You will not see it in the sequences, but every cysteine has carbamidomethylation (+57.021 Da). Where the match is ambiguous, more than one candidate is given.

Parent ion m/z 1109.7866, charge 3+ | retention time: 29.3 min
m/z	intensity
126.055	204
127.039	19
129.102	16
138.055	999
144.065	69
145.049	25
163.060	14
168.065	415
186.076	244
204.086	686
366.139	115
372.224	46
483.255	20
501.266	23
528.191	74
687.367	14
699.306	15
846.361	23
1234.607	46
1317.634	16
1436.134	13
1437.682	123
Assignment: FANNTSVEPQK with an N-glycan of about 2093 Da, composition not settled
Posterior probability: 0.90
Fragment annotation: {"129.102": "y(1)-H2O", "138.055": "HexNAc fragment oxonium", "144.065": "HexNAc fragment oxonium", "168.065": "HexNAc-2H2O oxonium", "186.076": "HexNAc-H2O oxonium", "204.086": "HexNAc oxonium", "366.139": "HexHexNAc oxonium", "372.224": "y(3)", "483.255": "y(4)-H2O", "501.266": "y(4)", "528.191": "Hex2HexNAc oxonium", "687.367": "y(6)", "846.361": "b(8)-NH3", "1234.607": "Y0", "1437.682": "Y1"}

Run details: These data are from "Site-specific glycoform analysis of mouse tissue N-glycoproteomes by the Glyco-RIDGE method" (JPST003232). organism=Mus musculus. Sample conditions: material: pancreas. Protein digestion was performed with trypsin. Analysis was carried out on LTQ Orbitrap Velos.